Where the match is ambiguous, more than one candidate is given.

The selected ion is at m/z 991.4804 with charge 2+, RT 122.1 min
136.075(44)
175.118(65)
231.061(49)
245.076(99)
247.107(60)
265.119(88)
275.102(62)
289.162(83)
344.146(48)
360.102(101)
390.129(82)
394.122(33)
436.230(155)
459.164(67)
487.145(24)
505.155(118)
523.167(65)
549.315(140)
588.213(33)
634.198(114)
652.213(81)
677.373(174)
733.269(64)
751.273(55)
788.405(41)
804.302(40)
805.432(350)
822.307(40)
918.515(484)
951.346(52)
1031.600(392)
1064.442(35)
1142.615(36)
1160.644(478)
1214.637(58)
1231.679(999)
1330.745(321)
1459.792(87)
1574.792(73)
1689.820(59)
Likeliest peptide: EYDDEVAEILQQLFNR
Assignment confidence: 0.99
Elemental formula: C87H132N22O31
Monoisotopic mass: 1980.9429 Da
Precursor error: +1.7 ppm
Matched intensity: 91%
Bond coverage: 12 of 15
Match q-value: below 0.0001
Protein: Glycogen debranching enzyme (SMACR_01428, A0A8S8ZXT7)
Species: Sordaria macrospora
Neutral mass: 1980.946 Da
Order taken from the database: E1-D4
What each peak is: 136.075 is Imm-Y; 175.118 is y1; 231.061 is int(DD); 245.076 is int(DE); 265.119 is a2; 275.102 is b2-H2O; 289.162 is y2; 344.146 is int(DEV); 360.102 is int(DDE); 390.129 is b3-H2O; 394.122 is int(YDD); 436.230 is y3; 505.155 is b4-H2O; 523.167 is b4; 549.315 is y4; 634.198 is b5-H2O; 652.213 is b5; 677.373 is y5; 733.269 is b6-H2O; 751.273 is b6; 788.405 is y6-NH3; 804.302 is b7-H2O; 805.432 is y6; 918.515 is y7; 1031.600 is y8; 1064.442 is b9; 1160.644 is y9; 1231.679 is y10; 1330.745 is y11; 1459.792 is y12

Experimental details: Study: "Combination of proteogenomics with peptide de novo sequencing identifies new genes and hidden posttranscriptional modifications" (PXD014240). The analysed material came from Sordaria macrospora. Proteolysis: trypsin.